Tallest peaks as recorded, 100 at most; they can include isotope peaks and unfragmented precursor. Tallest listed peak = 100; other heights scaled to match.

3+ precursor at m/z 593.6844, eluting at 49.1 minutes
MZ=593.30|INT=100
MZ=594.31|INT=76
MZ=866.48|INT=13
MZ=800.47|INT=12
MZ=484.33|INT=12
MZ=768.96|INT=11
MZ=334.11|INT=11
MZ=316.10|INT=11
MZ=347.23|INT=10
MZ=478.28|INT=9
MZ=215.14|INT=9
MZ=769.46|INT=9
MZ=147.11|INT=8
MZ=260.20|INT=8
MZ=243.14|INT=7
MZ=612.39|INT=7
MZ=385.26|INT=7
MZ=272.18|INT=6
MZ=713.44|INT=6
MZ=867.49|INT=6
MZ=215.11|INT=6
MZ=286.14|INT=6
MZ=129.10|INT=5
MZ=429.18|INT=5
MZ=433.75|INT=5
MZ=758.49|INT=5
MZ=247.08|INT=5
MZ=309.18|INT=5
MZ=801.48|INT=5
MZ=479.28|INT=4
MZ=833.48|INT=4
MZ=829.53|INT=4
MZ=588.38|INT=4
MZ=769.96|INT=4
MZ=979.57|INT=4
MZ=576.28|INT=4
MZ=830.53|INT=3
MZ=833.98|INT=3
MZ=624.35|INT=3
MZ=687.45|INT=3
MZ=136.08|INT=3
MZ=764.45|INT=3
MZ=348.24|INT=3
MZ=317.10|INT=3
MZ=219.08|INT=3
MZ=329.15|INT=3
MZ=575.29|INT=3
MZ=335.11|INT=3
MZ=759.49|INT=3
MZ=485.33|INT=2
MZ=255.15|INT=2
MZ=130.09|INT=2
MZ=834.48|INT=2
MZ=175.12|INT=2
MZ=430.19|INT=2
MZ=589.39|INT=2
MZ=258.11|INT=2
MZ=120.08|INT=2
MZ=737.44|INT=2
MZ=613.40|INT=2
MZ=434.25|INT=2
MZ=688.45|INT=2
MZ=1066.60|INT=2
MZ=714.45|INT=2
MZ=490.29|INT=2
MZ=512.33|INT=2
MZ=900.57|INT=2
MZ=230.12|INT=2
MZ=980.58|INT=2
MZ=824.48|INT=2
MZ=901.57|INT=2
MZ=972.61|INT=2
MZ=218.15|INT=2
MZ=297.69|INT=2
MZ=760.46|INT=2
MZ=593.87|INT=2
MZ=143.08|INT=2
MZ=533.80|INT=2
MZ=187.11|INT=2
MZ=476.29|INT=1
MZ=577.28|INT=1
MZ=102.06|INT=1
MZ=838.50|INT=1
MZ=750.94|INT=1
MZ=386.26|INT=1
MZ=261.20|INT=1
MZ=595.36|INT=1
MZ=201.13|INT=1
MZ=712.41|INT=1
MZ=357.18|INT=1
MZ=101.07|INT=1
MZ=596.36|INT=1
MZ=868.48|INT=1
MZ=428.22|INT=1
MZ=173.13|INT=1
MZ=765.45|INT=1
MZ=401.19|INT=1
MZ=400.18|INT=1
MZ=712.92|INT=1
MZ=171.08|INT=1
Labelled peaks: 101.07 -> imm(Q); 102.06 -> imm(E); 175.12 -> y1; 215.14 -> a2; 243.14 -> b2; 255.15 -> y2-NH3; 272.18 -> y2; 385.26 -> y3; 386.26 -> y3 13C; 433.75 -> b7^2+; 434.25 -> b7^2+ 13C; 484.33 -> y4; 485.33 -> y4 13C; 490.29 -> b8^2+; 512.33 -> b4; 533.80 -> b9^2+; 595.36 -> y5-NH3; 612.39 -> y5; 613.40 -> y5 13C; 712.41 -> y12^2+; 712.92 -> y12^2+ 13C; 713.44 -> y6; 737.44 -> b6; 768.96 -> y13^2+; 769.46 -> y13^2+ 13C; 769.96 -> y13^2+ 13C2; 800.47 -> y7; 801.48 -> y7 13C; 824.48 -> y14-H2O^2+; 833.48 -> y14^2+; 833.98 -> y14^2+ 13C; 834.48 -> y14^2+ 13C2; 866.48 -> b7; 867.49 -> b7 13C; 979.57 -> b8; 980.58 -> b8 13C; 1066.60 -> b9
Ranked matches:
#1 LEIRPQEISTQVLPR: 99%
Formula: C78H135N23O24
Mass error: +14.8 ppm
Matched intensity: 31%
Protein match: Adenylosuccinate lyase (purB, A0AAW9K0A9)
Residues: 202-216
Neutral mass: 1778.031 Da
Order taken from the database: P5-Q6
Apparently also in the isolation window: VDAAAAVGTLVAK, charge 2, m/z 593.35; its peaks: 147.11 -> y1; 215.11 -> b2; 218.15 -> y2; 286.14 -> b3; 357.18 -> b4; 428.22 -> b5; 588.38 -> y6; 687.45 -> y7; 758.49 -> y8; 829.53 -> y9; 900.57 -> y10

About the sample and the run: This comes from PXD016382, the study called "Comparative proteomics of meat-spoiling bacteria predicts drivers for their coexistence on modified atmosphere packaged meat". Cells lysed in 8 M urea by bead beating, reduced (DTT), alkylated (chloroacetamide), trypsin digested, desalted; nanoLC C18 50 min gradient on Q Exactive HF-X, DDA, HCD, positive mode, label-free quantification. Experimental condition: material: bacterial cells; medium: meat simulation medium; time: exponential growth phase. The sample was digested using trypsin. Instrument = Q Exactive HF-X; fragmentation = HCD.